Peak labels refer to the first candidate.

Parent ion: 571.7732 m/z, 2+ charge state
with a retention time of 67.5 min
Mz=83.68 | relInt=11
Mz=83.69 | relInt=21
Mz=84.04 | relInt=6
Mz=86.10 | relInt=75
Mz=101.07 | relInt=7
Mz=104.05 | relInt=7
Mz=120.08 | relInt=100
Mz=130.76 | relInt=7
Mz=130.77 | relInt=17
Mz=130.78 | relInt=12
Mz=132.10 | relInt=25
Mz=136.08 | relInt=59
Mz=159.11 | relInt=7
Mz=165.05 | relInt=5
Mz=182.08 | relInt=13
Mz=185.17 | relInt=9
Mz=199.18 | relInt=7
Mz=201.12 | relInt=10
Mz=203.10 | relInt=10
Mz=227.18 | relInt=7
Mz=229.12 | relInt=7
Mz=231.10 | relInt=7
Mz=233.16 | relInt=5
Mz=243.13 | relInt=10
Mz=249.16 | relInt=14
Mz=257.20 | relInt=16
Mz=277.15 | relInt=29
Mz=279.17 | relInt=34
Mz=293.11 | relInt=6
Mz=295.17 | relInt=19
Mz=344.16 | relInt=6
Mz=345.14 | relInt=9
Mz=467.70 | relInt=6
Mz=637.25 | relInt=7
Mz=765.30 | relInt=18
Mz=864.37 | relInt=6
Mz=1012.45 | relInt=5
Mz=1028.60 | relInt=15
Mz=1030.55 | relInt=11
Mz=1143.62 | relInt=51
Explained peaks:
- y1, 132.10
- y2, 279.17
- b2, 293.11
- b5, 637.25
- b6, 765.30
- b7, 864.37
- internal SQQ, 344.16
- imm. E-18, 84.04
- imm. L/I, 86.10
- imm. Q, 101.07
- imm. F, 120.08
- imm. Y, 136.08
Best hit: YEESQQVFL (0.99)
Mods: none
Calculated mass: 1141.5292 Da
Bonds covered: 5 of 8
Source protein: Protein strawberry notch homolog 2 (SBNO2, Q9Y2G9)
Organism: Homo sapiens
Precursor neutral mass: 1141.532 Da
Stretches of unproven order: Y1-E2, E3-Q5

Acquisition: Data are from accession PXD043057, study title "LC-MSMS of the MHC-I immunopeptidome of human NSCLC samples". The sample under study is from Homo sapiens. Measurement was carried out with no protease digestion. The mass spectrometer was orbitrap.